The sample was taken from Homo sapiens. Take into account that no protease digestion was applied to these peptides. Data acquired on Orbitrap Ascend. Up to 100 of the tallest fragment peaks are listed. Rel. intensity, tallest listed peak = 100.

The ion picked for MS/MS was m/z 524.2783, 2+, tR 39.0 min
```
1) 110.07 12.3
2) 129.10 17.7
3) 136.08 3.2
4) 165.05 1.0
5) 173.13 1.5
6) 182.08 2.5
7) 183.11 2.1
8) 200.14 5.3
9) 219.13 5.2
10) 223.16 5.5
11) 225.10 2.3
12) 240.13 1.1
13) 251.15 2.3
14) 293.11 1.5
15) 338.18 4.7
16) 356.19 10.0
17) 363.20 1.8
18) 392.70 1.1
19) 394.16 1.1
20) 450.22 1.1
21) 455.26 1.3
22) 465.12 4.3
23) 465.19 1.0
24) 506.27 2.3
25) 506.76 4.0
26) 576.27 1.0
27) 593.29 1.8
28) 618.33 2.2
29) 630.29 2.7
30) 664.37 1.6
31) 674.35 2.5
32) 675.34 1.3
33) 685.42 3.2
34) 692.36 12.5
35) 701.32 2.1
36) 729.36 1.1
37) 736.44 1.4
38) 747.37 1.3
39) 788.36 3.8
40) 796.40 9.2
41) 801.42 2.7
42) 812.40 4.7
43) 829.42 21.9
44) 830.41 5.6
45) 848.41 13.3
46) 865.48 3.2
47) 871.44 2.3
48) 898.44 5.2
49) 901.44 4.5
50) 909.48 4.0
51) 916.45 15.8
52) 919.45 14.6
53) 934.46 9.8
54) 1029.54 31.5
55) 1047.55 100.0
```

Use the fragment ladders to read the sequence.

The 2+ precursor ion, m/z 524.2783, has neutral mass 1046.542 Da.

y series, read from the C-terminus, starting from water plus a proton (19.018):
y2 219.13: +200.11 = a gap that could be L/I + S, or T + V
y3 356.19: +137.06 = H
y4 455.26: +99.07 = V
y5 618.33: +163.07 = Y
y6 747.37: +129.04 = E
y7 848.41: +101.04 = T
y8 919.45: +71.04 = A
Beyond the last y ion, up to the whole peptide (MH+): 128.10 = K

b ions read from the N-terminal end; the starting point is a proton (1.007):
b2 200.14: +199.13 = a gap that could be A + K
b? 593.29: +393.15 = a stretch of undetermined residues
b? 692.36: +99.07 = V
b? 829.42: +137.06 = H
b? 916.45: +87.03 = S
Between the last b ion and the whole peptide (MH+ - H2O): 113.09 = L/I

The match is the peptide KATEYVHSL. Its calculated mass is 1046.540 Da. The masses do not tell L from I, so that choice is not read from the ladders.

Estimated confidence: confident
Fragment ions: parent at 1047.55, b7 at 829.42, b8 at 916.45, y8 at 919.45, y7 at 848.41, b6 at 692.36, imm(H) at 110.07, y3 at 356.19, y7-H2O at 830.41, b2 at 200.14, y2 at 219.13, b8-H2O at 898.44, b7-NH3 at 812.40, y3-H2O at 338.18, y8-H2O at 901.44, imm(Y) at 136.08, a7 at 801.42, b6-H2O at 674.35, int(HS) at 225.10, y5 at 618.33, b2-NH3 at 183.11, b5 at 593.29, a6 at 664.37, int(EY) at 293.11, b6-NH3 at 675.34, y4 at 455.26, y6 at 747.37, b8-NH3 2+ at 450.22, int(TEY) at 394.16, y6-H2O at 729.36, b5-NH3 at 576.27